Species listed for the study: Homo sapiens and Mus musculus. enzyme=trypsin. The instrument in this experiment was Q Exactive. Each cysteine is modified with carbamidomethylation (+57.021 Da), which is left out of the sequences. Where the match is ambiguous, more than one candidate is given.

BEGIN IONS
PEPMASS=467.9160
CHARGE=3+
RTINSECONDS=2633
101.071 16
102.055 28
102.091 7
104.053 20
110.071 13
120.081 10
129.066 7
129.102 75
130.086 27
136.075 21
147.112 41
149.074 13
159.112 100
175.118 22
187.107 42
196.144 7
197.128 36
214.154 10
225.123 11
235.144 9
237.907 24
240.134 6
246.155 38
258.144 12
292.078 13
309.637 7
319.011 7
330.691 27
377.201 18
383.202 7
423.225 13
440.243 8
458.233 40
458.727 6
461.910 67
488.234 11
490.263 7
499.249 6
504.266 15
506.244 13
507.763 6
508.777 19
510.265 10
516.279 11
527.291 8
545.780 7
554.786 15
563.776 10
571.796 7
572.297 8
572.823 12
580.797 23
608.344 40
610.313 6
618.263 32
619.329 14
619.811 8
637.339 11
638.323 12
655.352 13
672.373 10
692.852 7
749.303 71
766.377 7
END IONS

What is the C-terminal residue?
K, that is, lysine.

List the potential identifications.
QLERQQLETEK
Chance of being right: 99%

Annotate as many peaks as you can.
y1 +K (147.112); y3 +TE (377.201); y4 +E (506.244); y5 +L (619.329); y8^2 +RQQ (516.279); y9^2 +E (580.797); y10^2 +L (637.339); b4 (527.291); b5 +Q (655.352); y1-H2O (129.102); y1-NH3 (130.086); y2-H2O (258.144); y4-H2O (488.234); y8-NH3^2 (507.763); y9-H2O^2 (571.796); b2-NH3 (225.123); b4-NH3 (510.265); b5-NH3 (638.323); b6-NH3 (766.377); b6-H2O^2 (383.202); b7-NH3^2 (440.243); b8-H2O^2 (504.266); b9-H2O^2 (554.786); b10-NH3^2 (619.811); a1 (101.071); a2 (214.154); precursor-H2O^3 (461.910); QQLE internal (499.249); imm. E (102.055); y9-H2O^2 13C (572.297)

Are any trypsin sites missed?
Total missed: 1 (after R4).

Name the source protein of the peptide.
Ezrin (EZR, P15311, Homo sapiens), residues 317 to 327; it is shared, with other genes numbering 1.

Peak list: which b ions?
b4 and b5.

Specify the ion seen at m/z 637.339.
m/z 637.339 is identified as y10^2, representing the last 10 residues (LERQQLETEK), charge 2+.